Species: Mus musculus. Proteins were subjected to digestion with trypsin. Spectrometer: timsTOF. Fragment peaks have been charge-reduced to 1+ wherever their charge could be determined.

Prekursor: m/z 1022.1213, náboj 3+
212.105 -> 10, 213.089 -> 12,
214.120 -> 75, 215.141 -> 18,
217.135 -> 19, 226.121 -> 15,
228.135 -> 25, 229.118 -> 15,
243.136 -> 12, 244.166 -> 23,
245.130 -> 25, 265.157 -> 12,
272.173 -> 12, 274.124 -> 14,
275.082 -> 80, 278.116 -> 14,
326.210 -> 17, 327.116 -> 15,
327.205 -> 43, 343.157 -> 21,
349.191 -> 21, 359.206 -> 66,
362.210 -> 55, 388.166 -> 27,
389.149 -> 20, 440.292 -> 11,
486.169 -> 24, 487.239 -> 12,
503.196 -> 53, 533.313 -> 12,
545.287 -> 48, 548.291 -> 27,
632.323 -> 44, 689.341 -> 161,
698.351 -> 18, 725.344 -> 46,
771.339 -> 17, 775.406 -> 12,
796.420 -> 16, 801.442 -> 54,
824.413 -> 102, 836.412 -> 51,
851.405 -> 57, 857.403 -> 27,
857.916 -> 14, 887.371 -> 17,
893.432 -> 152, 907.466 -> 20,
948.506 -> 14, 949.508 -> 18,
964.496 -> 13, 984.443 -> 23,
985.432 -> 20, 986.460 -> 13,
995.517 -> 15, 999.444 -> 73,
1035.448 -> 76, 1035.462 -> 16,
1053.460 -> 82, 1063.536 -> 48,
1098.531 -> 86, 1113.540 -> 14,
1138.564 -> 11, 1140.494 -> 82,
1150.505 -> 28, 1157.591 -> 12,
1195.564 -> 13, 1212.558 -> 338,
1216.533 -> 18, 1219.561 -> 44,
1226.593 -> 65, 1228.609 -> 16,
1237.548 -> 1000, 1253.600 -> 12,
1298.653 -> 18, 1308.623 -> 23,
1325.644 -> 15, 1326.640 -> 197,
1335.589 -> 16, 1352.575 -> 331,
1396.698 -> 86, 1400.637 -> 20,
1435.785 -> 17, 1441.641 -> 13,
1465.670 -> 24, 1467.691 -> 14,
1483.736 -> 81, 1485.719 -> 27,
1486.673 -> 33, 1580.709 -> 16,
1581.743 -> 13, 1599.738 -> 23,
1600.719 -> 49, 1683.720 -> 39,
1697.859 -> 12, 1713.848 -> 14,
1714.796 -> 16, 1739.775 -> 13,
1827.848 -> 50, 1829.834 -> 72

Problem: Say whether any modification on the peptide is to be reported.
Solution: Yes, this peptide has carbamidomethylation on C5, carbamidomethylation on C8, carbamidomethylation on C12 and carbamidomethylation on C18.

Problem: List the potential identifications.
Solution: NVLTC(+57.02)HVC(+57.02)LDIC(+57.02)NIDPSC(+57.02)GFGSWRPS [very strong]

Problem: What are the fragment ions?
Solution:
213.089,int(DP)
214.120,b2
215.141,int(LT)
228.135,int(NI)
229.118,int(LD)
274.124,int(C(+57.02)L)
275.082,int(C(+57.02)N)
327.205,b3
359.206,y3
388.166,int(IC(+57.02)N)
389.149,int(C(+57.02)LD)
503.196,int(DIC(+57.02)N)
545.287,y4
632.323,y5
689.341,y6
725.344,b6
796.420,a7
824.413,b7
836.412,y7
893.432,y8
984.443,b8
1035.448,y9-H2O
1053.460,y9
1140.494,y10
1212.558,b10
1237.548,y11
1308.623,b11-NH3
1325.644,b11
1352.575,y12
1465.670,y13